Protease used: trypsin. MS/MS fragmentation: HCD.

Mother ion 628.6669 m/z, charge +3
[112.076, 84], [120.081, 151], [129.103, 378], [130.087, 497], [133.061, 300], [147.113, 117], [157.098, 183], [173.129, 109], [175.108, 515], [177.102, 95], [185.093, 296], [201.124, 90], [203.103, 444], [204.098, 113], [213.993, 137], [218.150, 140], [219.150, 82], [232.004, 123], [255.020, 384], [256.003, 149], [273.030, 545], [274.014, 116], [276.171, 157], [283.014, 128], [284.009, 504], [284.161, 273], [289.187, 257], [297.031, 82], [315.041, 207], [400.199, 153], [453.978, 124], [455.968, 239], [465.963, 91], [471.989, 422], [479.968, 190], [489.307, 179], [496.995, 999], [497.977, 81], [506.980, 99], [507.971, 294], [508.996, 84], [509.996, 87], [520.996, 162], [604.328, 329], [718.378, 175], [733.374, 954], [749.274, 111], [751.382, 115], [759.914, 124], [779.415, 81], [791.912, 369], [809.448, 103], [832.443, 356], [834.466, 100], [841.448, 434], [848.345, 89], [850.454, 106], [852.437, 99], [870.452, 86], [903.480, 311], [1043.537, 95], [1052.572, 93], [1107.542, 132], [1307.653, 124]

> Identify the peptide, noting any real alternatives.
1. TTVFKSLGM(+15.99)AVEDTVAAK [very high, 99%]

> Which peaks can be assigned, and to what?
120.081: immonium F
129.103: y1-H2O+
130.087: y1-NH3+
147.113: y1+
175.108: a2+
185.093: b2-H2O+
201.124: y2-NH3+
203.103: b2+
218.150: y2+
276.171: int. FK
284.161: b3-H2O+
289.187: y3+
489.307: y5+
604.328: y6+
718.378: y14++
733.374: y7+
759.914: y15-CH4SO++
791.912: y15++
809.448: y16-CH4SO++
832.443: y8+
834.466: b8+
841.448: y16++
903.480: y9+
1043.537: y11-CH4SO+
1107.542: y11+
1307.653: y13+

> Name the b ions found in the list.
b2 and b8.